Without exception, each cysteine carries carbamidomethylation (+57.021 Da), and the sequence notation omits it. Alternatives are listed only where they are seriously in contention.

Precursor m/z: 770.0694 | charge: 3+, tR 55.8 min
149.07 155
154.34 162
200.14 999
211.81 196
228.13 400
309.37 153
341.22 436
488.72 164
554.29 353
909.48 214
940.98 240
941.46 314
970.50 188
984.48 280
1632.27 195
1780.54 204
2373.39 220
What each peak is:
ion	m/z
y4	554.29
y8	970.50
y16^2	940.98
y17^2	984.48
b2	228.13
b3	341.22
a2	200.14
Rank 1: NLLSPLTTIM(+15.99)THSISEPFYK
Certainty: 0.90
Chemical formula: C105H166N24O32S
Calculated mass: 2307.1821 Da
Error: +1.9 ppm
Bond coverage: 5 of 19
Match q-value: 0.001
From protein: Cullin-associated NEDD8-dissociated protein 1 (cand-1, G5ED41)
Observed mass: 2307.186 Da
Order not shown by the fragments: N1-L2, P5-H12, S13-E16, P17-K20

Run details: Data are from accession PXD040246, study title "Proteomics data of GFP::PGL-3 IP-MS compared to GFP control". Material from Caenorhabditis elegans was analysed. Recorded for this sample: material: embryos; treatment: heat stress (26 °C); extract: GFP-Trap immunoprecipitation. The protease used was trypsin. The peptide ions were fragmented by HCD; the mass spectrometer was Orbitrap Exploris 480.